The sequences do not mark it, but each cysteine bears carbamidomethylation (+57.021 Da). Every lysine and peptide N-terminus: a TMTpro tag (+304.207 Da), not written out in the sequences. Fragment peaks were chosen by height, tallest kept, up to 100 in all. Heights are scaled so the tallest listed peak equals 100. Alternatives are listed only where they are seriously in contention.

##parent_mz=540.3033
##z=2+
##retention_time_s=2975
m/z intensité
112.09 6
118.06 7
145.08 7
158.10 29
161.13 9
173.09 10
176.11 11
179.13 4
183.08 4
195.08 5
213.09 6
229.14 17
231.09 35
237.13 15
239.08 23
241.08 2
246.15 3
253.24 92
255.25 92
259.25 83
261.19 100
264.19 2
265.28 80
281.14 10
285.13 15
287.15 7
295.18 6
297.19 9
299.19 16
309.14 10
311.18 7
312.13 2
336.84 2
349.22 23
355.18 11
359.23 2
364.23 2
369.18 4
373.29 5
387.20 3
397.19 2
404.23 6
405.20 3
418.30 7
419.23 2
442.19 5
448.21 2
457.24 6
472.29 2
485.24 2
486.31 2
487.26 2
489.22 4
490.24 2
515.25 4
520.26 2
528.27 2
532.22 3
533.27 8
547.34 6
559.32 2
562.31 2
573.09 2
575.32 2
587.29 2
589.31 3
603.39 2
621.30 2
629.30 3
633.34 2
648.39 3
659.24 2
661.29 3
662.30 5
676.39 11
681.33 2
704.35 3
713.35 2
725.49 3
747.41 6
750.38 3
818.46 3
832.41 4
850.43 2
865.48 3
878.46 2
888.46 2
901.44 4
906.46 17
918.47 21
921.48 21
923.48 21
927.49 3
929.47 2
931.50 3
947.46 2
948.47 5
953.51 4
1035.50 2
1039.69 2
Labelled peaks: 112.09 = imm(R-NH3), 387.20 = y4-NH3, 404.23 = y4, 418.30 = b1, 515.25 = y5-H2O, 533.27 = y5, 547.34 = b2, 648.39 = a3, 662.30 = y6, 676.39 = b3, 747.41 = b4, 818.46 = b5
Assignment: LEEAASR (confidence 0.90)
Modifications: only the fixed ones; Calculated mass: 1078.5943 Da; Error: -2.1 ppm; Bond coverage: 5 of 6; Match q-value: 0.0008; Protein's organism: Cricetulus griseus; Neutral mass: 1078.592 Da

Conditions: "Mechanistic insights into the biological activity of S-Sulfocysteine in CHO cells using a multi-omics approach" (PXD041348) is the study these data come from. Sample origin: Cricetulus griseus. Sample details: run type: fraction series; strain: CHO-K1 GS; material: cells; extract: tryptic peptides, high pH reversed-phase fraction; fraction: fraction 1. Protein cleavage by trypsin. These spectra were measured on timsTOF Pro.